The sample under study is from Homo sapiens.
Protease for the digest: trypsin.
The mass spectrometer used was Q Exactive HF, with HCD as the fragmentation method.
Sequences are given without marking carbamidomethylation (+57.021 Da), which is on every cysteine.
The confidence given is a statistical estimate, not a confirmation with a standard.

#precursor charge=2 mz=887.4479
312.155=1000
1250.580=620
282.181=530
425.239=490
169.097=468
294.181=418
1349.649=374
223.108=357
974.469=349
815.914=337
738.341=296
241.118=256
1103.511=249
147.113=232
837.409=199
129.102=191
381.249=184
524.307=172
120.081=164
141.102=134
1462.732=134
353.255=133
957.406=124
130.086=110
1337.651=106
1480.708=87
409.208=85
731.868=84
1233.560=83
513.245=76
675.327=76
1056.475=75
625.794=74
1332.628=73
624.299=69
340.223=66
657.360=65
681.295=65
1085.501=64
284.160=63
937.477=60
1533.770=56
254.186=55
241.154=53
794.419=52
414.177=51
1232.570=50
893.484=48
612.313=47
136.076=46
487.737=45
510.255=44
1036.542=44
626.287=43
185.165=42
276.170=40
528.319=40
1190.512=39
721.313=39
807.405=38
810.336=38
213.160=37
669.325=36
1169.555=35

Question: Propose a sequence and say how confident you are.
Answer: [+42.0106]-TPALVFEHVNNTDFK
Posterior probability: 90%
Alternative assignments: n/a

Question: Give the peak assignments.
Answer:
120.081  imm F
129.102  y1-18
130.086  y1-17
141.102  int(PA-28)
147.113  y1
169.097  int(PA)
185.165  int(LV-28)
213.160  int(LV)
223.108  b2-18
241.118  b2
276.170  y2-18
282.181  int(PAL)
284.160  a3
294.181  y2
312.155  b3
381.249  int(PALV)
409.208  y3
414.177  int(FEH)
425.239  b4
487.737  y8^2
510.255  y4
513.245  int(VFEH)
524.307  b5
528.319  int(PALVF)
624.299  y5
625.794  y10^2
657.360  int(PALVFE)
675.327  y11^2
721.313  y6-17
731.868  y12^2
738.341  y6
807.405  y14-17^2
815.914  y14^2
837.409  y7
937.477  b8
974.469  y8
1036.542  b9
1085.501  y9-18
1103.511  y9
1232.570  y10-18
1233.560  y10-17
1250.580  y10
1332.628  y11-17
1349.649  y11
1462.732  y12
1480.708  b13
1533.770  y13